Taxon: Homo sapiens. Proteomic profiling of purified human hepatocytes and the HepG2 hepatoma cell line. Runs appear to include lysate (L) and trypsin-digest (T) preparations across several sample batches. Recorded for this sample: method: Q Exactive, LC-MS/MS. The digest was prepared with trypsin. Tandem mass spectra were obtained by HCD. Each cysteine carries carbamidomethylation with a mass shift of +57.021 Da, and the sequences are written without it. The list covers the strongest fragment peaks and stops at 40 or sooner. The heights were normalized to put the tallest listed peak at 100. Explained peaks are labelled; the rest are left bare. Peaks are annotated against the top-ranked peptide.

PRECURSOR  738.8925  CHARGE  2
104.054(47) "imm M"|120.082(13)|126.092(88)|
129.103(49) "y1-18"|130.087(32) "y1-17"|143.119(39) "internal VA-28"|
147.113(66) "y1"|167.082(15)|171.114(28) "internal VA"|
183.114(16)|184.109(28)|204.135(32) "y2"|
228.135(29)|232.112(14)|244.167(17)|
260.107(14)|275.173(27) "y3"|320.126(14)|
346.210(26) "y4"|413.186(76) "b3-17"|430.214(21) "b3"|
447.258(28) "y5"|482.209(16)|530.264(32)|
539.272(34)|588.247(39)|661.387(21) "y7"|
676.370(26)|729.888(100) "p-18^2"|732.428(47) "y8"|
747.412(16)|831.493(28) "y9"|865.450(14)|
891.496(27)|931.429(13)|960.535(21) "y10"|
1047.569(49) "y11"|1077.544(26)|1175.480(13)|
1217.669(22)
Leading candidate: (+42.01)-QMKSEVATLTAAGK 90% or QMK(+42.01)SEVATLTAAGK 5%
PTMs: acetylation on the N-terminus; Chemical formula: C62H109N17O22S; Source protein: ATP synthase F(1) complex subunit gamma, mitochondrial (ATP5F1C, P36542); Position in protein: 113-126; Measured neutral mass: 1475.770 Da